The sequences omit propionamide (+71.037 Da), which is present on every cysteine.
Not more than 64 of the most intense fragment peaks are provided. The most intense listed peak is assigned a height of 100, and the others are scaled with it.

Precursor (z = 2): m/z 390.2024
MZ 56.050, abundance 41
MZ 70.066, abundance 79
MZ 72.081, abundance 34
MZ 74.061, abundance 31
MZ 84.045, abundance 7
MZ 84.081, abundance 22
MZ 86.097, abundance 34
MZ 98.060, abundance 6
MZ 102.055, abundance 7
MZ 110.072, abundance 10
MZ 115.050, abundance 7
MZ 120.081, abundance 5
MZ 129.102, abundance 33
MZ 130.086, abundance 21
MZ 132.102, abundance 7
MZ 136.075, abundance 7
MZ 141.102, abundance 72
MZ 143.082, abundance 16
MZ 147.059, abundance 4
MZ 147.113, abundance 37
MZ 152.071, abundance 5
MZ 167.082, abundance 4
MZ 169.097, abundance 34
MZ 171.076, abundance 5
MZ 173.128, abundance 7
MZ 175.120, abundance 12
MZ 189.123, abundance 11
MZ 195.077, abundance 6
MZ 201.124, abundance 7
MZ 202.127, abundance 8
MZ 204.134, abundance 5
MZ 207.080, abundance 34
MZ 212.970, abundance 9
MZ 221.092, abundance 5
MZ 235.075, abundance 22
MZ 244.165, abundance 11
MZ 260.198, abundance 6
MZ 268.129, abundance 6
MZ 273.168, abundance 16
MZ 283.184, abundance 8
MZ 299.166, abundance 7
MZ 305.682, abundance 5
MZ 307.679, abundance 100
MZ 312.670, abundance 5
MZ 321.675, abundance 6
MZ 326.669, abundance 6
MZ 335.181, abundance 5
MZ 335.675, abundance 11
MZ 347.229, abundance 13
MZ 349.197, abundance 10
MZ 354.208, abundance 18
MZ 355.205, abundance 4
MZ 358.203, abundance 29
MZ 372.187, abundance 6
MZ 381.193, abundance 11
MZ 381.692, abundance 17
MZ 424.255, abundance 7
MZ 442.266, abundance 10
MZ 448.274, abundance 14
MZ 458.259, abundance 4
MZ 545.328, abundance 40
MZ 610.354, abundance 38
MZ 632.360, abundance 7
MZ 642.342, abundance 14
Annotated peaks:
- 147.11: y1
- 260.20: y2
- 347.23: y3
- 448.27: y4
- 545.33: y5
- 273.17: y5²⁺
- 632.36: y6
- 235.08: b2
- 129.10: y1-H2O
- 130.09: y1-NH3
- 307.68: y6-H2O²⁺
- 171.08: b2-CH4SO
- 268.13: b3-CH4SO
- 207.08: a2
- 358.20: precursor-CH4SO²⁺
- 381.19: precursor-H2O²⁺
- 381.69: precursor-NH3²⁺
- 173.13: int SL-CO
- 201.12: int SL
- 70.07: immonium P
- 74.06: immonium T
- 84.08: immonium K-NH3
- 86.10: immonium L/I
Likeliest peptide: M[Oxidation]SPTSLK (prob. 99%)
PTMs: oxidation on M1
Chemical formula: C32H58N8O12S
Mass error: +1.0 ppm
Explained intensity: 54%
Bonds covered: 6 of 6
From protein: 3-hydroxyisobutyryl-CoA hydrolase, mitochondrial (HIBCH, Q2HJ73)
Residues: 302-308
Organism: Bos taurus

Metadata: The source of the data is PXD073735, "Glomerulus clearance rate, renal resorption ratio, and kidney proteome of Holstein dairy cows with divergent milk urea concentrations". Organism(s): Bos taurus. Proteolytic enzyme: trypsin. The instrument used was Q Exactive HF.